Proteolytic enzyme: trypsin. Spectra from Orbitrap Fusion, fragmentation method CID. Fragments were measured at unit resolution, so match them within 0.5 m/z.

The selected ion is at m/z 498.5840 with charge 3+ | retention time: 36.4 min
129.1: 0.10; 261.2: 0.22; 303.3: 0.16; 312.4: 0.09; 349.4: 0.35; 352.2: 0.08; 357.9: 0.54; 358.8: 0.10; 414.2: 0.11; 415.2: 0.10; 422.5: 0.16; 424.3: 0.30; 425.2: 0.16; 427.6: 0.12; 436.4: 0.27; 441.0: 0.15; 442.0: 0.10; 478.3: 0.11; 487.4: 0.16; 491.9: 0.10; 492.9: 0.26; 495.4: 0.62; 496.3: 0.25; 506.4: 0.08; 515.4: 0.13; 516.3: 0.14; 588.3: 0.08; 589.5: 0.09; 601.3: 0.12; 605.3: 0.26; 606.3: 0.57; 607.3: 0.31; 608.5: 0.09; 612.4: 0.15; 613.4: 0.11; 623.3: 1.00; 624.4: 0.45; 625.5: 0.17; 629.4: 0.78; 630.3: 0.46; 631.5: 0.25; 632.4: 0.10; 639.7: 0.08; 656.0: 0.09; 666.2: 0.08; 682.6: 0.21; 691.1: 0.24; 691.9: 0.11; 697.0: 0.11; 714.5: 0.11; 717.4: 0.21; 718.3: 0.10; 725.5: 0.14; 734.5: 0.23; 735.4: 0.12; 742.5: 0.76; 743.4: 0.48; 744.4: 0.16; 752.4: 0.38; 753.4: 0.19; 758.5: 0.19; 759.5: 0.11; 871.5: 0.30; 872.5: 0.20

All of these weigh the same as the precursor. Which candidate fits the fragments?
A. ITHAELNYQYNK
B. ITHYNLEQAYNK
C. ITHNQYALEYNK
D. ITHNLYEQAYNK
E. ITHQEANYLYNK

Option B, ITHYNLEQAYNK.

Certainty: near certain, 99%
Ions assigned:
261.2: y2
312.4: y5²⁺
352.2: b3
424.3: y3
436.4: b7²⁺
478.3: y4-NH3
492.9: parent-H2O³⁺
495.4: y4
496.3: y4 13C
515.4: b4
601.3: a5
605.3: y5-H2O
606.3: y5-NH3
623.3: y5
624.4: y5 13C
629.4: b5
691.1: y11²⁺
742.5: b6
752.4: y6
753.4: y6 13C
871.5: b7
872.5: b7 13C